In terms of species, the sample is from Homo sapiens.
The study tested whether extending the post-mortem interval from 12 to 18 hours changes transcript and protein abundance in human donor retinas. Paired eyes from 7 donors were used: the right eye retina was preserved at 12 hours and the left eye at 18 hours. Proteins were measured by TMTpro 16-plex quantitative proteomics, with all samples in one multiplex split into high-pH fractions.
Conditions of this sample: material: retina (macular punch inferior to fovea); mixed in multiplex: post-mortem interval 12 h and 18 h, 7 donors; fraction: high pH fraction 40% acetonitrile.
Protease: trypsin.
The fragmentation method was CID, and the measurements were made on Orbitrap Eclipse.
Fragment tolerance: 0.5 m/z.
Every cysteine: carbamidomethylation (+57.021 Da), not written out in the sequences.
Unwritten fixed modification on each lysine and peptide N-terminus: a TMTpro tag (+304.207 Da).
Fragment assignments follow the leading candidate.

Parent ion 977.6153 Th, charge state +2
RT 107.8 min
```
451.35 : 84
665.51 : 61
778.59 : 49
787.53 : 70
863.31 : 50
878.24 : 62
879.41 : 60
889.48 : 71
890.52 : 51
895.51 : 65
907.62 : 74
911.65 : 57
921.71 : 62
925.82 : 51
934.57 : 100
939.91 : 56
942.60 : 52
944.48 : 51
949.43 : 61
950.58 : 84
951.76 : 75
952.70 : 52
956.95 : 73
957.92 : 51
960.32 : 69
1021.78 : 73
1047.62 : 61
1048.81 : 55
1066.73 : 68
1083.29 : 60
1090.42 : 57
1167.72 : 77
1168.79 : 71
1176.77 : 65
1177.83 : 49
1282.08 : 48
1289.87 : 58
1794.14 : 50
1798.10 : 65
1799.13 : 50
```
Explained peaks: 451.35 (y1), 665.51 (y3), 778.59 (y4), 787.53 (b4), 907.62 (y5), 934.57 (b5), 1047.62 (b6), 1167.72 (y7), 1168.79 (y7 13C), 1176.77 (b7), 1177.83 (b7 13C), 1289.87 (b8)
Putative peptide: LQQIFIELTLK
Confidence in the match: 50%
Other contenders: LQQLFIELTLK 50%
Mass alone cannot separate the I and L versions.
Neutral mass: 1953.216 Da